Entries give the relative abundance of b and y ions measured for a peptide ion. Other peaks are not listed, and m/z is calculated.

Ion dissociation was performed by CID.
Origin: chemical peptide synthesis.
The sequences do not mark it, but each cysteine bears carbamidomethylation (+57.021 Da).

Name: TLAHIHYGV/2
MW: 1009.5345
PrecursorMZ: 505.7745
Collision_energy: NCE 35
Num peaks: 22
175.1077 7 y2
212.1212 3 b4^2
215.1390 27 b2
238.1186 1 y4^2
286.1761 9 b3
337.1927 6 b6^2
338.1711 40 y3
363.1901 16 y6^2
398.7086 100 y7^2
418.7243 62 b7^2
423.2350 18 b4
447.2350 92 b8^2
455.2507 10 y8^2
475.2299 24 y4
536.3191 15 b5
588.3140 25 y5
673.3780 78 b6
725.3729 32 y6
796.4100 81 y7
836.4413 9 b7
893.4628 7 b8
909.4941 1 y8

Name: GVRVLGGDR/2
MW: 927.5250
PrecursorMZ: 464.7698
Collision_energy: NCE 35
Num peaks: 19
157.0972 7 b2
175.1190 46 y1
263.1790 1 b5^2
290.1459 2 y2
313.1983 13 b3
320.2005 1 b7^2
347.1674 4 y3
377.7140 7 b8^2
386.7249 11 y7^2
404.1888 22 y4
412.2667 6 b4
436.2591 9 y8^2
517.2729 25 y5
525.3508 13 b5
582.3722 5 b6
616.3413 30 y6
639.3937 4 b7
754.4206 100 b8
772.4424 10 y7

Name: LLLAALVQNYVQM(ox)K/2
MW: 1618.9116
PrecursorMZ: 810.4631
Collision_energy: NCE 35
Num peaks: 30
227.1754 1 b2
294.1482 18 y2
340.2595 9 b3
411.2966 8 b4
422.2068 64 y3
463.7237 5 y7^2
482.3337 31 b5
513.2579 1 y8^2
521.2752 37 y4
569.7999 2 y9^2
595.4178 51 b6
605.3184 1 y10^2
640.8370 11 y11^2
684.3385 91 y5
694.4861 74 b7
697.3790 28 y12^2
753.9211 11 y13^2
798.3815 80 y6
822.5447 23 b8
926.4400 82 y7
936.5877 59 b9
1025.5084 68 y8
1099.6510 41 b10
1138.5925 32 y9
1198.7194 100 b11
1209.6296 35 y10
1280.6667 8 y11
1326.7780 32 b12
1393.7509 3 y12
1473.8134 25 b13

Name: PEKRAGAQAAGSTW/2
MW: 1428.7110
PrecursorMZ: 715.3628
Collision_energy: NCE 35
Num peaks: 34
205.0972 1 y1
227.1026 2 b2
306.1448 12 y2
355.1976 2 b3
393.1768 1 y3
419.7301 1 b8^2
450.1983 3 y4
455.2487 4 b9^2
490.7672 12 b10^2
511.2987 9 b4
519.2780 18 b11^2
521.2354 6 y5
538.2676 2 y11^2
562.7940 32 b12^2
582.3358 12 b5
592.2725 6 y6
602.3151 70 y12^2
613.3178 100 b13^2
639.3573 5 b6
666.8364 6 y13^2
710.3944 1 b7
720.3311 1 y7
791.3682 1 y8
838.4530 24 b8
848.3897 1 y9
909.4901 28 b9
919.4268 3 y10
980.5272 41 b10
1037.5487 15 b11
1075.5280 9 y11
1124.5807 12 b12
1203.6229 5 y12
1225.6284 1 b13
1332.6655 1 y13

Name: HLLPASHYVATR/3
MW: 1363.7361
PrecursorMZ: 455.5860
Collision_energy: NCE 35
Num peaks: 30
174.1055 1 y3^2
175.1190 3 y1
231.1472 1 b4^2
251.1503 51 b2
266.6657 1 b5^2
276.1666 3 y2
305.1714 1 y5^2
310.1818 1 b6^2
347.2037 29 y3
364.2343 46 b3
373.7008 33 y6^2
378.7112 79 b7^2
417.2169 12 y7^2
446.2722 87 y4
460.2429 12 b8^2
461.2871 2 b4
501.2618 74 y9^2
509.7771 14 b9^2
532.3242 10 b5
545.2957 7 b10^2
595.8195 3 b11^2
609.3355 100 y5
614.3458 38 y11^2
619.3562 30 b6
746.3944 6 y6
756.4152 7 b7
833.4265 5 y7
904.4636 3 y8
919.4785 1 b8
1001.5163 4 y9

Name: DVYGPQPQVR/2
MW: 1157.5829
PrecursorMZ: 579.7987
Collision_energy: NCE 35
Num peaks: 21
175.1190 1 y1
215.1026 4 b2
274.1874 1 y2
314.1823 1 y5^2
362.7086 6 y6^2
378.1660 8 b3
391.2194 5 y7^2
402.2459 1 y3
435.1874 13 b4
472.7511 100 y8^2
499.2987 24 y4
522.2853 2 y9^2
532.2402 1 b5
627.3573 1 y5
660.2988 10 b6
724.4100 24 y6
757.3515 1 b7
781.4315 28 y7
885.4101 1 b8
944.4948 6 y8
984.4785 3 b9